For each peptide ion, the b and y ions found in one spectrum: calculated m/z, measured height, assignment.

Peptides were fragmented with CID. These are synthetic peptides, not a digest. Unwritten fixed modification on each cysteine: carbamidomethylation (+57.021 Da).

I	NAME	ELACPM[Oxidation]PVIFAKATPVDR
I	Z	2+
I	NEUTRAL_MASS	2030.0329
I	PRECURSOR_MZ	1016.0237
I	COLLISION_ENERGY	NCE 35
486.267/31 = y4
587.315/23 = y5
657.382/15 = y12 2+
658.352/31 = y6
773.394/8 = b14 2+
779.427/100 = y14 2+
786.447/23 = y7
857.484/23 = y8
859.442/38 = y15 2+
894.960/38 = y16 2+
951.502/31 = y17 2+
1004.552/38 = y9
1117.636/31 = y10
1245.601/15 = b11
1313.758/62 = y12
1444.733/8 = b13
1545.780/15 = b14
1557.846/46 = y14
1856.928/15 = b17

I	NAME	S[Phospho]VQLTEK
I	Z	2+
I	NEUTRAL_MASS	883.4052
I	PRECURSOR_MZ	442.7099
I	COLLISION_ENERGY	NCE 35
147.113/8 = y1
245.647/2 = y4 2+
267.074/32 = b2
276.155/18 = y2
309.676/9 = y5 2+
359.211/1 = y6 2+
377.203/50 = y3
395.133/75 = b3
490.287/67 = y4
508.217/29 = b4
609.264/15 = b5
618.346/100 = y5
717.414/1 = y6
738.307/10 = b6

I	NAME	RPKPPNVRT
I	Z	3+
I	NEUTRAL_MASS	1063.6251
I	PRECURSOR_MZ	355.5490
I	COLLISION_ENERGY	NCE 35
240.158/27 = b4 2+
254.161/64 = b2
276.167/5 = y2
293.669/14 = y5 2+
342.195/100 = y6 2+
345.706/9 = b6 2+
375.235/27 = y3
382.256/55 = b3
406.243/14 = y7 2+
454.769/18 = y8 2+
473.291/14 = b8 2+
489.278/23 = y4
586.331/59 = y5
683.383/27 = y6

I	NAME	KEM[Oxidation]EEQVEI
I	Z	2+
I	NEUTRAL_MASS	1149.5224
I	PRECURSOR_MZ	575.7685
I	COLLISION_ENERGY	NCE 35
258.145/2 = b2
261.145/12 = y2
332.136/1 = b5 2+
360.213/7 = y3
396.166/3 = b6 2+
405.180/3 = b3
445.700/18 = b7 2+
488.271/6 = y4
510.221/100 = b8 2+
534.223/6 = b4
617.314/2 = y5
663.265/8 = b5
746.357/1 = y6
791.324/20 = b6
890.392/60 = b7
1019.435/35 = b8

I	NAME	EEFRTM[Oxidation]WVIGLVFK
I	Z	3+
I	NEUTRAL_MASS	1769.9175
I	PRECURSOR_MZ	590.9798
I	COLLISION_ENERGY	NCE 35
253.670/1 = y4 2+
259.092/2 = b2
294.181/5 = y2
332.158/3 = b5 2+
338.723/13 = y6 2+
388.257/10 = y7 2+
393.250/6 = y3
405.676/1 = b6 2+
481.297/14 = y8 2+
498.716/3 = b7 2+
506.334/6 = y4
548.250/17 = b8 2+
554.815/5 = y9 2+
562.262/7 = b4
563.355/69 = y5
604.792/2 = b9 2+
605.339/9 = y10 2+
633.303/1 = b10 2+
663.310/1 = b5
676.439/100 = y6
683.389/8 = y11 2+
689.845/2 = b11 2+
739.379/3 = b12 2+
756.923/18 = y12 2+
775.508/17 = y7
810.345/1 = b6
812.913/2 = b13 2+
821.445/2 = y13 2+
961.587/11 = y8
996.424/1 = b7

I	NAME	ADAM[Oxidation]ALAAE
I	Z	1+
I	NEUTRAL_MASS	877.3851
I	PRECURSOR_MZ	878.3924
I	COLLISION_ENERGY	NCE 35
403.219/10 = y4
405.144/2 = b4
474.256/5 = y5
476.181/5 = b5
589.265/35 = b6
621.291/2 = y6
660.302/76 = b7
692.328/3 = y7
731.339/100 = b8
807.355/9 = y8

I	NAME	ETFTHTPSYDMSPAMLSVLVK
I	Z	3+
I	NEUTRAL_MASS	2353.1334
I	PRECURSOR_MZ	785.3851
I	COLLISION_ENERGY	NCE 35
246.181/2 = y2
359.265/3 = y3
395.249/1 = y7 2+
458.334/5 = y4
479.214/44 = b4
522.810/16 = y10 2+
532.738/2 = b9 2+
545.366/17 = y5
588.330/5 = y11 2+
590.251/11 = b10 2+
616.273/2 = b5
645.843/2 = y12 2+
655.772/13 = b11 2+
658.450/13 = y6
699.288/66 = b12 2+
717.320/4 = b6
727.375/3 = y13 2+
747.814/6 = b13 2+
770.891/4 = y14 2+
789.490/3 = y7
819.417/3 = y15 2+
848.853/7 = b15 2+
860.527/12 = y8
869.941/1 = y16 2+
901.405/2 = b8
905.395/16 = b16 2+
938.471/1 = y17 2+
948.911/7 = b17 2+
957.580/100 = y9
998.445/4 = b18 2+
1044.612/29 = y10
1054.987/8 = b19 2+
1062.529/7 = y19 2+
1064.468/21 = b9
1104.521/4 = b20 2+
1113.053/2 = y20 2+
1175.653/5 = y11
1179.495/4 = b10
1290.680/2 = y12
1310.536/7 = b11
1397.568/18 = b12